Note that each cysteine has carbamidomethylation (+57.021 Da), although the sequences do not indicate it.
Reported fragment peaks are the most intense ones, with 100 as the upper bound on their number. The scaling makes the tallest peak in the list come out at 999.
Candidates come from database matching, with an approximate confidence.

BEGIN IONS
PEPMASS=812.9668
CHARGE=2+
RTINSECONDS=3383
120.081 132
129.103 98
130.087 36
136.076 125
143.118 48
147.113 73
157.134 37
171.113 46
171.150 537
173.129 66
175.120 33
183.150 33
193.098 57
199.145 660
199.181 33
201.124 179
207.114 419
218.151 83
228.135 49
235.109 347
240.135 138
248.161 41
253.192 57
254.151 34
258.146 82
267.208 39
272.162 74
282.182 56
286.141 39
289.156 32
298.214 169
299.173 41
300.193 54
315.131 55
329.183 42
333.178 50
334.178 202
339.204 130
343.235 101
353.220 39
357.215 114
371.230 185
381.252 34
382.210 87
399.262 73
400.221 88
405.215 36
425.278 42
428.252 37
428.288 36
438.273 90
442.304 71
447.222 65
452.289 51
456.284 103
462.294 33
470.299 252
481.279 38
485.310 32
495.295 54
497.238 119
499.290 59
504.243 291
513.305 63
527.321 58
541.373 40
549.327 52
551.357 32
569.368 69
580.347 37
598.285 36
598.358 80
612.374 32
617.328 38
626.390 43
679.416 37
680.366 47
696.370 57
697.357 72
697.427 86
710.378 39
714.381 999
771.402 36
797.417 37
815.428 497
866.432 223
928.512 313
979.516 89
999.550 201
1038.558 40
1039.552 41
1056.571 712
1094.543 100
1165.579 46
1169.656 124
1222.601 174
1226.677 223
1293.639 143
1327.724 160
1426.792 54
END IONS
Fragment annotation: 714.381: y7, 1056.571: y11, 199.145: b2, 171.150: a2, 815.428: y8, 928.512: y9, 504.243: y5, 1226.677: y13, 999.550: y10, 371.230: int(VTGL), 201.124: y2-NH3, 298.214: b3, 1327.724: y14, 240.135: int(VTG-H2O), 1169.656: y12, 497.238: int(PIGND), 357.215: int(VVTG), 456.284: b5, 129.103: y1-H2O, 438.273: b5-H2O, 382.210: int(PIGN), 697.427: b8, 218.151: y2, 258.146: int(VTG), 272.162: int(TGL), 399.262: b4, 147.113: y1, 697.357: y7-NH3, 569.368: b6, 447.222: y4, 696.370: y7-H2O, 282.182: int(VVT-H2O), 300.193: int(VVT), 1426.792: y15, 333.178: y3, 228.135: int(GLG), 143.118: int(GL-CO), 171.113: int(GL), 626.390: b7, 425.278: int(LTPI), 329.183: int(TGLG), 299.173: int(GLGA), 1039.552: y11-NH3, 1038.558: y11-H2O, 541.373: a6, 617.328: y6, 797.417: y8-H2O, 679.416: b8-H2O, 428.288: a5, 130.087: y1-NH3, 381.252: b4-H2O, 254.151: int(TGL-H2O), 551.357: b6-H2O
Match: VVVTGLGALTPIGNDAK
Certainty: firm
Other candidates: n/a
PTMs: none
Formula: C72H125N19O23
Theoretical neutral mass: 1623.9196 Da
Cleavages seen: 15 of 16
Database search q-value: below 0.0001
Stretches of unproven order: none

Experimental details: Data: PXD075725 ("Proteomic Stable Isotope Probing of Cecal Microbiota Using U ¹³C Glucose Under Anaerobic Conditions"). Enzyme: trypsin. How were the spectra acquired? On Orbitrap Fusion Lumos, using HCD.